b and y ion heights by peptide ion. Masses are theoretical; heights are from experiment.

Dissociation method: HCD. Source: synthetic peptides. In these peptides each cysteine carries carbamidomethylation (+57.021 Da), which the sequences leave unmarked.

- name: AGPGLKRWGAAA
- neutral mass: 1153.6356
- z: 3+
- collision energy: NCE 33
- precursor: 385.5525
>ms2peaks
433.753 [100] (b8(2+));
513.796 [54] (y10(2+));
129.066 [52] (b2);
542.307 [44] (y11(2+));
929.532 [42] (y9);
161.092 [35] (y2);
759.426 [34] (y7);
462.264 [32] (b9(2+));
497.783 [30] (b10(2+));
465.269 [25] (y9(2+));
631.331 [16] (y6);
866.500 [13] (b8);
872.510 [11] (y8);
533.301 [8] (b11(2+));
283.140 [7] (b4);
923.521 [6] (b9);
436.759 [5] (y8(2+));
226.119 [4] (b3);
380.217 [3] (y7(2+));
994.558 [3] (b10)
$$$$

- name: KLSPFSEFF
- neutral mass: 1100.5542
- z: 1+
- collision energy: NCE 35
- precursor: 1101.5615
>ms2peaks
773.350 [100] (y6);
313.155 [63] (y2);
329.218 [52] (b3);
789.414 [51] (b7);
573.340 [33] (b5);
936.483 [29] (b8);
860.383 [27] (y7);
242.186 [24] (b2);
660.372 [19] (b6);
166.086 [14] (y1);
529.229 [9] (y4);
426.271 [5] (b4);
442.197 [5] (y3);
676.298 [5] (y5)
$$$$

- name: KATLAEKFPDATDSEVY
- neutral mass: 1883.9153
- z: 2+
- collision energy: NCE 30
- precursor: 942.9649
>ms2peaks
802.894 [100] (b15(2+));
852.428 [46] (b16(2+));
889.514 [37] (b8);
694.856 [35] (b13(2+));
614.351 [25] (b6);
738.372 [22] (b14(2+));
742.446 [22] (b7);
281.150 [20] (y2);
485.308 [17] (b5);
182.081 [14] (y1);
414.271 [14] (b4);
996.416 [13] (y9);
200.139 [12] (b2);
637.343 [11] (b12(2+));
1101.594 [9] (b10);
301.187 [8] (b3);
1172.631 [8] (b11);
551.301 [5] (b10(2+));
586.819 [5] (b11(2+));
1273.679 [5] (b12);
1143.484 [4] (y10);
1271.579 [4] (y11);
1388.706 [3] (b13);
986.567 [2] (b9);
1471.659 [1] (y13)
$$$$

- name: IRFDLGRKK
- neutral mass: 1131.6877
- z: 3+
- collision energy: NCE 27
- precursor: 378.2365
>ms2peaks
532.288 [100] (b4);
301.211 [98] (y5(2+));
493.798 [37] (b8(2+));
488.330 [25] (y4);
510.309 [8] (y8(2+));
147.113 [7] (y1);
266.648 [7] (b4(2+));
429.751 [6] (b7(2+));
270.192 [5] (b2);
432.259 [4] (y7(2+));
244.669 [3] (y4(2+));
601.414 [3] (y5);
417.261 [2] (b3);
645.372 [2] (b5);
275.208 [1] (y2);
431.309 [1] (y3)
$$$$

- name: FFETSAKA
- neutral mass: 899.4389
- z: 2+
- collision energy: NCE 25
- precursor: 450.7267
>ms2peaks
606.309 [100] (y6);
295.144 [35] (b2);
753.378 [33] (y7);
477.267 [28] (y5);
376.219 [9] (y4);
218.150 [7] (y2);
424.187 [6] (b3);
377.193 [5] (y7(2+));
289.187 [4] (y3);
525.234 [1] (b4)
$$$$

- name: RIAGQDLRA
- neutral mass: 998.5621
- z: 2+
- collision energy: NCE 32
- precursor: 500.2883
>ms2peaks
641.337 [100] (b6);
359.240 [91] (y3);
730.384 [9] (y7);
455.764 [7] (b8(2+));
843.468 [7] (y8);
270.192 [4] (b2);
526.310 [4] (b5);
659.347 [4] (y6);
754.421 [4] (b7)
$$$$

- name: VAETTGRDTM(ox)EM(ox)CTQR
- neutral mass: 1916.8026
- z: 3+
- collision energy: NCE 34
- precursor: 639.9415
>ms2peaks
171.113 [100] (b2);
874.356 [76] (y14(2+));
809.835 [60] (y13(2+));
909.874 [59] (y15(2+));
759.311 [33] (y12(2+));
564.256 [22] (y4);
708.787 [21] (y11(2+));
175.119 [17] (y1);
300.155 [13] (b3);
711.291 [13] (y5);
404.225 [11] (y3);
840.334 [11] (y6);
303.178 [6] (y2);
401.203 [5] (b4);
677.784 [3] (b12(2+));
680.276 [3] (y10(2+));
1088.417 [3] (y8)
$$$$

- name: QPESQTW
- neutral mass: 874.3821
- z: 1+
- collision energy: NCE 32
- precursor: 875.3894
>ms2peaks
671.299 [100] (b6);
442.193 [92] (b4);
306.145 [88] (y2);
205.097 [65] (y1);
355.161 [43] (b3);
747.331 [30] (y6);
570.252 [27] (b5)
$$$$

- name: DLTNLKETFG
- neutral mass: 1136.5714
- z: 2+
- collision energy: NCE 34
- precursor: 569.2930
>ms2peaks
229.118 [100] (b2);
223.108 [90] (y2);
581.293 [69] (y5);
915.478 [44] (b8);
909.468 [41] (y8);
694.377 [39] (y6);
808.420 [29] (y7);
557.293 [27] (b5);
330.166 [26] (b3);
814.430 [24] (b7);
444.209 [15] (b4);
324.155 [7] (y3);
453.198 [4] (y4);
685.388 [3] (b6);
407.719 [2] (b7(2+))
$$$$

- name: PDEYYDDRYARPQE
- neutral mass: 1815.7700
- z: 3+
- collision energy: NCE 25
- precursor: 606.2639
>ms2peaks
517.754 [100] (y8(2+));
860.366 [75] (y13(2+));
802.852 [50] (y12(2+));
213.087 [25] (b2);
738.331 [25] (y11(2+));
342.130 [19] (b3);
656.799 [19] (y10(2+));
460.241 [12] (y7(2+));
783.283 [12] (b6)
$$$$

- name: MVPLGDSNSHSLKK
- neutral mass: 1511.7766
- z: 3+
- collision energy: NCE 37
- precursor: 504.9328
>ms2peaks
536.773 [100] (y10(2+));
1072.538 [98] (y10);
593.315 [75] (y11(2+));
147.113 [56] (y1);
231.116 [52] (b2);
641.841 [45] (y12(2+));
475.324 [40] (y4);
1185.622 [38] (y11);
900.490 [37] (y8);
450.749 [34] (y8(2+));
275.208 [30] (y2);
612.383 [29] (y5);
699.415 [20] (y6);
1015.517 [17] (y9);
813.458 [16] (y7);
388.292 [13] (y3);
508.262 [12] (y9(2+));
407.233 [6] (y7(2+));
306.695 [4] (y5(2+));
350.211 [3] (y6(2+))
$$$$